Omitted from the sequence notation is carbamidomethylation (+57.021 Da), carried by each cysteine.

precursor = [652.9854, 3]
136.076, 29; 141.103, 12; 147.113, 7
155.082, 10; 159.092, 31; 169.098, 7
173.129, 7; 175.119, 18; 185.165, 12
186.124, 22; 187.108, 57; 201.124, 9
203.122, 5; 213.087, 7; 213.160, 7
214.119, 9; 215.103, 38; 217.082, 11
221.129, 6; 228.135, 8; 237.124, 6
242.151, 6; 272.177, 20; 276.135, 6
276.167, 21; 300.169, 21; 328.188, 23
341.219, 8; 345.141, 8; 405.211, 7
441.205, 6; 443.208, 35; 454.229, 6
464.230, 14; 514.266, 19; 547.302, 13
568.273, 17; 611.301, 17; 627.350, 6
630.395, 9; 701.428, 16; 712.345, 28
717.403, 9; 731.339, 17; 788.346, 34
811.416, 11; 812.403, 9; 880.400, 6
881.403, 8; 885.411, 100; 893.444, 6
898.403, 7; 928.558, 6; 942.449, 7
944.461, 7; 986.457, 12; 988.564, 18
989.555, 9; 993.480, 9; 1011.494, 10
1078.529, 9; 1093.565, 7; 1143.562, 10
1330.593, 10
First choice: DVLWISEQTPGYYETR - 99%
Modified residues: none | Precursor mass error: +4.0 ppm | Explained intensity: 58% | Measured neutral mass: 1955.934 Da | Residues the ladder does not order: D1-V2, S6-Q8, P10-G11
Ions assigned:
- y1, 175.119
- y2, 276.167
- y3, 405.211
- y4, 568.273
- y5, 731.339
- y7, 885.411
- y7^2, 443.208
- y8, 986.457
- y11, 1330.593
- b2, 215.103
- b3, 328.188
- b4, 514.266
- b5, 627.350
- a2, 187.108
- internal-PG, 155.082
- internal-IS-CO, 173.129
- internal-VL-CO, 185.165
- internal-IS, 201.124
- internal-VL, 213.160
- internal-SE, 217.082
- internal-LW-CO, 272.177
- internal-LW, 300.169
- internal-SEQ, 345.141
- Imm-Y, 136.076
- Imm-W, 159.092
Another precursor seems to contribute: AFATHPDASIMVTFASMR, 3+, precursor 651.65. Ions: y4 464.230, y5 611.301, y6 712.345, y7 811.416, b9 898.403, y8 942.449, b10 1011.494

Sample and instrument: Digestion enzyme: trypsin. Fragmentation used: HCD.